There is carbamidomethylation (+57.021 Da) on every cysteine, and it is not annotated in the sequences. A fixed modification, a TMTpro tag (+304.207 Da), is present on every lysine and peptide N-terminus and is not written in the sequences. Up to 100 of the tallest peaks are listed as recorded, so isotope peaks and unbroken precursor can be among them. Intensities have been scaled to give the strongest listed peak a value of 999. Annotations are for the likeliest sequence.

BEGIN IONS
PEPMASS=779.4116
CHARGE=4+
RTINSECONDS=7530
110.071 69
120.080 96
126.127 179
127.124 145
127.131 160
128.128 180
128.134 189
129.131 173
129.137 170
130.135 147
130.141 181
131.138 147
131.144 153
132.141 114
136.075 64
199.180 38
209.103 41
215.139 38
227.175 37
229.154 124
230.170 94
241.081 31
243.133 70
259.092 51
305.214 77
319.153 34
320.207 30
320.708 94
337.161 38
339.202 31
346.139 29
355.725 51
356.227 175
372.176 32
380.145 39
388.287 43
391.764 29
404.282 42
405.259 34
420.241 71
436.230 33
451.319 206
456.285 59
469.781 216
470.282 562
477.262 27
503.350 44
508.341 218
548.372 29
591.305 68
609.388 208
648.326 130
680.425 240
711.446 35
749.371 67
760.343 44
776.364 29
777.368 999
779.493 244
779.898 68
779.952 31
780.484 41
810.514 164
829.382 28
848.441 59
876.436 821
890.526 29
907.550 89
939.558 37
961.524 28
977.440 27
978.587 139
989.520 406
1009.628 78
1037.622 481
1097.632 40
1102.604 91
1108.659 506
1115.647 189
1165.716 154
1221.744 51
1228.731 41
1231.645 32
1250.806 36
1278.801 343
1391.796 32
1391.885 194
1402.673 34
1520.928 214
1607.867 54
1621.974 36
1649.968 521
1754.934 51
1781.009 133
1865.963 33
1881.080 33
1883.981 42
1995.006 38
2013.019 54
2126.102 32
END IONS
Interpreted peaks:
b5	777.368
b6	876.436
b7	989.520
y4	680.425
y2	508.341
y3	609.388
y1	451.319
y8	1115.647
reporter	128.134
reporter	130.141
reporter	128.128
reporter	126.127
reporter	129.131
reporter	129.137
reporter	127.131
reporter	131.144
reporter	130.135
reporter	131.138
reporter	127.124
y7	978.587
b4	648.326
reporter	132.141
imm F	120.080
b8	1102.604
y6	907.550
tag ion	305.214
b1	420.241
int(LE)	243.133
imm H	110.071
b3	591.305
a5	749.371
imm Y	136.075
a6	848.441
y12	1607.867
y15	2013.019
int(EE)	259.092
y13	1754.934
b5-NH3	760.343
y14	1883.981
int(HA)	209.103
y9	1228.731
y8-H2O	1097.632
int(SEY)	380.145
int(LL-CO)	199.180
y15-H2O	1995.006
int(HAQ)	337.161
int(LE-CO)	215.139
int(LL)	227.175
int(HAQV)	436.230
y14-H2O	1865.963
int(LEE)	372.176
b9	1231.645
y16	2126.102
y10	1391.796
int(EE-H2O)	241.081
y6-NH3	890.526
a7	961.524
b2	477.262
Proposed sequence: DGNGEVLLEEFSEYIHAQVATGK
How sure: 99%
Bond coverage: 20 of 22 | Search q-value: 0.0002 | Protein match: Peptidyl-prolyl cis-trans isomerase FKBP9 (Fkbp9, Q9Z247) | Location: 503-525 | Residues the ladder does not order: S12-E13, Q18-V19

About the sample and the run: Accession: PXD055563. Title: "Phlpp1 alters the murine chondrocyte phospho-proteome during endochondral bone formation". Source organism: Mus musculus. Recorded for this sample: material: chondrocytes; extract: total protein (unenriched); fraction: 01. Protein cleavage by trypsin. The experiment used Orbitrap Fusion Lumos as its mass spectrometer.